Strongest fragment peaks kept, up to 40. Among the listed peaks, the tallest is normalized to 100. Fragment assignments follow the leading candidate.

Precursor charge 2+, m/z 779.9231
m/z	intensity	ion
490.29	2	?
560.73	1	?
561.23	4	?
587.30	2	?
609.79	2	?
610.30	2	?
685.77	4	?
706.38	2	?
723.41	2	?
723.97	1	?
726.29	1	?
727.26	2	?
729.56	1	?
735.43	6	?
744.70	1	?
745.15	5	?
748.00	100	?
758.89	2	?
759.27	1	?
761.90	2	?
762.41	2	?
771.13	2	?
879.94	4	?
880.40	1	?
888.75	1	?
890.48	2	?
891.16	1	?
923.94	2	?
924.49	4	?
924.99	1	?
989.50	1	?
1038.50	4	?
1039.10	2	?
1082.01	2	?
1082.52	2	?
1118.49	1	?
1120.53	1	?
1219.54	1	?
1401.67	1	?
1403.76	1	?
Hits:
* (tmtpro)-M(ox)LAQYIASWR | 0.60
Neutral mass: 1557.832 Da

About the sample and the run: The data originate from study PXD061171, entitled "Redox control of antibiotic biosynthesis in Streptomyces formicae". Sample source (organism): Streptomyces formicae. Recorded for this sample: material: whole-cell biomass; medium: SFM agar; time: 5 days growth. Enzyme: trypsin. Acquisition: CID on Orbitrap Eclipse. Fragment masses are of low resolution, good to about 0.5 m/z.